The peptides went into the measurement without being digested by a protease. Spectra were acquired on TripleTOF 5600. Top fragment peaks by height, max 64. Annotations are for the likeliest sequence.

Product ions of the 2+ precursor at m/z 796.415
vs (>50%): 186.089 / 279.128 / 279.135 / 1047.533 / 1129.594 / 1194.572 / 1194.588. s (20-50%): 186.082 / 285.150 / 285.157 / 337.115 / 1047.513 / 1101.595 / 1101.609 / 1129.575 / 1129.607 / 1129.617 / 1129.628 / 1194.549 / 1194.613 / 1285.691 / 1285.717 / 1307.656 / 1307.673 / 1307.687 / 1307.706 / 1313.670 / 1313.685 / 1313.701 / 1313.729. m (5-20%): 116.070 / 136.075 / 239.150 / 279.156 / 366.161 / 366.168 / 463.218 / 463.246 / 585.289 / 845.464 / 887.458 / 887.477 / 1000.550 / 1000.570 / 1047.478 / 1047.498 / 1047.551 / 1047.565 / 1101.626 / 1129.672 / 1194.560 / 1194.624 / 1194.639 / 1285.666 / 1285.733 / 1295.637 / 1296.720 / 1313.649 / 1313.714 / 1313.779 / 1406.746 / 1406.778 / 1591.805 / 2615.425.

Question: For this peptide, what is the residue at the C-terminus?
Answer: Tyrosine, Y.

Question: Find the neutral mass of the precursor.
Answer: 1590.815 Da, i.e. (m/z − 1.00728) × 2.

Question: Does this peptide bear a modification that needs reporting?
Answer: No, nothing to report.

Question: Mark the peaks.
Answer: 279.135 [y2], 366.168 [y3], 463.218 [y4], 1047.513 [y9], 1194.572 [y10], 1307.656 [y11], 1406.746 [y12], 186.089 [b2], 285.157 [b3], 887.477 [b8], 1000.550 [b9], 1129.594 [b10], 1313.685 [b12], 1101.609 [a10], 1285.691 [a12], 1591.805 [prec], 136.075 [Imm-Y]

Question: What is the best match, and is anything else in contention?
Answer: GQVLFGERIEPSPY (near certain, 99%)

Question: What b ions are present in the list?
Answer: b2, b3, b8, b9, b10 and b12.

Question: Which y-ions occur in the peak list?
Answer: y2, y3, y4, y9, y10, y11 and y12.